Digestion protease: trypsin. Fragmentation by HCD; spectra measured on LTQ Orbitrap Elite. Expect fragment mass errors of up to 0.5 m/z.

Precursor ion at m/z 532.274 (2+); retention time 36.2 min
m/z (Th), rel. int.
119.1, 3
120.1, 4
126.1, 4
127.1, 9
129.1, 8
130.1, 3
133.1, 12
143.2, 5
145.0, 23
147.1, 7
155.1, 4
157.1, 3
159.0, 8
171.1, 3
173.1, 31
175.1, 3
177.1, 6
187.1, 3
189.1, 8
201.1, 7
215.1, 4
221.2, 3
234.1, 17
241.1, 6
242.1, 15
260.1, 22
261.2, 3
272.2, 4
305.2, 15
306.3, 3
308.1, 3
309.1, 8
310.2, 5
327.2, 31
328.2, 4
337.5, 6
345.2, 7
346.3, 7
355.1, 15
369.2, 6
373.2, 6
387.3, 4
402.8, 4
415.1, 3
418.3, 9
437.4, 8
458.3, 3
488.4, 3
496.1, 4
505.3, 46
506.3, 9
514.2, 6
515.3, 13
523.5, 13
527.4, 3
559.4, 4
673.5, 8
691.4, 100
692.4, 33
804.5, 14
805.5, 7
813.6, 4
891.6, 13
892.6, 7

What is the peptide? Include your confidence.
GDSLWSIASK (confidence 99%)

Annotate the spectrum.
mz,ion
129.1,y1-H2O
145.0,a2
147.1,y1
155.1,b2-H2O
173.1,b2
234.1,y2
242.1,b3-H2O
260.1,b3
305.2,y3
345.2,a4
355.1,b4-H2O
373.2,b4
402.8,y7++
418.3,y4
488.4,y5-NH3
505.3,y5
506.3,y5 M+1
523.5,precursor-H2O++
559.4,b5
673.5,y6-H2O
691.4,y6
692.4,y6 M+1
804.5,y7
805.5,y7 M+1
891.6,y8
892.6,y8 M+1

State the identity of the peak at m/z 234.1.
m/z 234.1 is identified as y2, representing the last 2 residues (SK), charge 1+.

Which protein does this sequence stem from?
Peptidoglycan-binding LysM (Ccel_1692, B8I2Q0, Ruminiclostridium cellulolyticum), residues 50 to 59.

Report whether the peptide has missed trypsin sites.
Count: 0.

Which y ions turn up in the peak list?
y1, y2, y3, y4, y5, y6, y7 and y8.